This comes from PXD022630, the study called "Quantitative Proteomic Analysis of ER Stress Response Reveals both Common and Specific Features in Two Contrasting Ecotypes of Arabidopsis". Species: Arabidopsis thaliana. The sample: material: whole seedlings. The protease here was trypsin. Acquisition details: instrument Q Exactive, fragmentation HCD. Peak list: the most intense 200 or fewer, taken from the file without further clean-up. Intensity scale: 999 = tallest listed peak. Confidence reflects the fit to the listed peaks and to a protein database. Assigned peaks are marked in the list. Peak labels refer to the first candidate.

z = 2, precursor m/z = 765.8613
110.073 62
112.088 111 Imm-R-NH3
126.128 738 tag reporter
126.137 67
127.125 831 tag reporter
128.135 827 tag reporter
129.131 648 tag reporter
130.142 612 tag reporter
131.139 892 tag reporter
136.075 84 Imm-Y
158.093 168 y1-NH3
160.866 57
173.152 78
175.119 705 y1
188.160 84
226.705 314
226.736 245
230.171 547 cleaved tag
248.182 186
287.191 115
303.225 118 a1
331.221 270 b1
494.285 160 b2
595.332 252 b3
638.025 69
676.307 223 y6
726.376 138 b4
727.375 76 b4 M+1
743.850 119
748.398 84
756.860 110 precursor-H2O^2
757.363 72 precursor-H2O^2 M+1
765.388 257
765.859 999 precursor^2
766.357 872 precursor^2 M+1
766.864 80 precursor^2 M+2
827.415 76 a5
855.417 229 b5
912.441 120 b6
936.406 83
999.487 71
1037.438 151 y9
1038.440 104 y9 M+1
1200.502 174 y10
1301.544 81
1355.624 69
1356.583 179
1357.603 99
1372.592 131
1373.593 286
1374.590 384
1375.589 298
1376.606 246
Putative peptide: [+229.1629]-TYTMEGSNQDR (0.99)
Chemical formula: C59[13C]4H100N17[15N]O24S; Theoretical neutral mass: 1529.6983 Da; Precursor mass error: +6.4 ppm; Intensity explained: 74%; Cleavages seen: 7 of 10; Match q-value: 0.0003; Observed mass: 1529.708 Da